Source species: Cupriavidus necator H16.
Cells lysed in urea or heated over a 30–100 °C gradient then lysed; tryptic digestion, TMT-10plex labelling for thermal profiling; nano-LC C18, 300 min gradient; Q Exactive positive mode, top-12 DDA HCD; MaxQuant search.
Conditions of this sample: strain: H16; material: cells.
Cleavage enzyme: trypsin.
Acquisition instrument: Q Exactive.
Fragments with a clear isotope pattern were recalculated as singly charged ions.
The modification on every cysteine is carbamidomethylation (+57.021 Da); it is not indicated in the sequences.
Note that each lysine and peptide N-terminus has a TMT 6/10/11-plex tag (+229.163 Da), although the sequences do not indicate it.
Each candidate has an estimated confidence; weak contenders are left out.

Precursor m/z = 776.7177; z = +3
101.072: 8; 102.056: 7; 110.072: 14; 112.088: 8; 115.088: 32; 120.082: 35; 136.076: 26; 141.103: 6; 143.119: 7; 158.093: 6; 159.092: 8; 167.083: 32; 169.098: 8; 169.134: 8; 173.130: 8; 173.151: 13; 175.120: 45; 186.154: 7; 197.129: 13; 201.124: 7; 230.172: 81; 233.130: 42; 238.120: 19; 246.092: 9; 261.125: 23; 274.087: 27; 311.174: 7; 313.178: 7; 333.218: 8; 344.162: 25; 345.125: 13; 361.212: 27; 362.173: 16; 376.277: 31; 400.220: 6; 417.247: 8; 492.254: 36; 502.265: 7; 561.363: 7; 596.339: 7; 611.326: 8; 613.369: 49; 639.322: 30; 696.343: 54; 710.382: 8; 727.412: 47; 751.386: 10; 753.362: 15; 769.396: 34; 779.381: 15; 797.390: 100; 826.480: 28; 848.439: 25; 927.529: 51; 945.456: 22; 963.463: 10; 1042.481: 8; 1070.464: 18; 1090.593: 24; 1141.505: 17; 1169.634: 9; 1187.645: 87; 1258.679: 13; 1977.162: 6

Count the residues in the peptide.
Number of residues: 18.

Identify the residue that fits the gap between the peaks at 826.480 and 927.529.
It works out to 101.049, which fits threonine (T) (residue mass 101.048).

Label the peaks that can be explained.
y_1 175.12; y_3 417.25; y_5 613.37; y_6 727.41; y_7 826.48; y_8 927.53; y_9 1090.59; y_10 1187.65; y_11 1258.68; b_1 361.21; b_2 492.25; b_3 639.32; b_4 696.34; b_5 797.39; b_7 1070.46; b_8 1141.51; y_1-NH3 158.09; y_3-NH3 400.22; y_5-NH3 596.34; y_6-NH3 710.38; y_10-H2O 1169.63; b_5-H2O 779.38; a_1 333.22; a_3 611.33; a_5 769.40; a_7 1042.48; internal AP-CO 141.10; internal AP 169.10; internal PV-CO 169.13; internal TV-CO 173.13; internal PV 197.13; internal TV 201.12; internal PY-CO 233.13; internal P[Oxidation]C-CO 246.09; internal PY 261.13; internal P[Oxidation]C 274.09; internal VNP 311.17; internal PYT-H2O 344.16; internal P[Oxidation]CA 345.13; internal PYT 362.17; Imm-E 102.06; Imm-R-NH3 112.09; Imm-F 120.08; Imm-Y 136.08; tag ion 230.17

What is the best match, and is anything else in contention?
MMFGTP[Oxidation]CAPYTVNPVLER
Match confidence: near certain
Other contenders: -

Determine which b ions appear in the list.
b1, b2, b3, b4, b5, b7 and b8.

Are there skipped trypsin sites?
No.

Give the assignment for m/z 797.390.
m/z 797.390 corresponds to b_5, i.e. the first 5 residues (MMFGT), charge 1+.

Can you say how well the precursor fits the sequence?
Calculated m/z 776.7178 implies an error of -0.1 ppm.